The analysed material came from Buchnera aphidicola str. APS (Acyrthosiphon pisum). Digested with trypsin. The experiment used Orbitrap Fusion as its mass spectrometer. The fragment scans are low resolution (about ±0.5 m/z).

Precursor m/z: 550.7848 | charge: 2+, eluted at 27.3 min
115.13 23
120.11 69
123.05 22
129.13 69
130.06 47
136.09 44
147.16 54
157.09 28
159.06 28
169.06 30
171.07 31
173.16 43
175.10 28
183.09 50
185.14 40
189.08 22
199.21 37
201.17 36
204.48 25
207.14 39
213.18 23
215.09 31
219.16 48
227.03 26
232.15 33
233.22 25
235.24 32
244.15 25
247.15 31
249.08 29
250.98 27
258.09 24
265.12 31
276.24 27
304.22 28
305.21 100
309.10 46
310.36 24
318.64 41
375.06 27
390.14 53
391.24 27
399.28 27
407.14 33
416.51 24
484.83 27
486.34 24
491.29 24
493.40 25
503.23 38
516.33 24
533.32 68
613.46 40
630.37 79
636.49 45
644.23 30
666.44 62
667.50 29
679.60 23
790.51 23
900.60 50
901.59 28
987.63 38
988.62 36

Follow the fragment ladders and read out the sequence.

The precursor, m/z 550.7848 with charge state 2+, has neutral mass 1099.555 Da.

Here is the y series, read from the C-terminus and starting from water plus a proton (19.018):
y1 147.16: +128.14 = K/Q
y2 276.24: +129.08 = E
y3 390.14: +113.90 = N
y4 503.23: +113.09 = L/I
y5 666.44: +163.21 = Y
y7 900.60: +234.16 = a gap consistent with A + Y, or F + S, or H + P, or M(+15.99) + S
y8 987.63: +87.03 = S
MH+ exceeds the last y ion by 112.93, corresponding to L/I

The steps fix LS{234.16}YLNE(K/Q), where a mass stands for residues that they leave open. Any L could be I.

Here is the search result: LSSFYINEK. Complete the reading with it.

234.16 Da is SF, whose residues add up to 234.100.
Calculated mass 1099.555 Da; observed 1099.555 Da.

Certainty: 0.99
Marked peaks: y1+ at 147.16, y2+ at 276.24, y3+ at 390.14, y4+ at 503.23, y5+ at 666.44, y7+ at 900.60, y8+ at 987.63, b2+ at 201.17, y1-H2O+ at 129.13, y4-NH3+ at 486.34, b2-H2O+ at 183.09, a2+ at 173.16, F immonium at 120.11, Y immonium at 136.09, y5+ iso1 at 667.50, y7+ iso1 at 901.59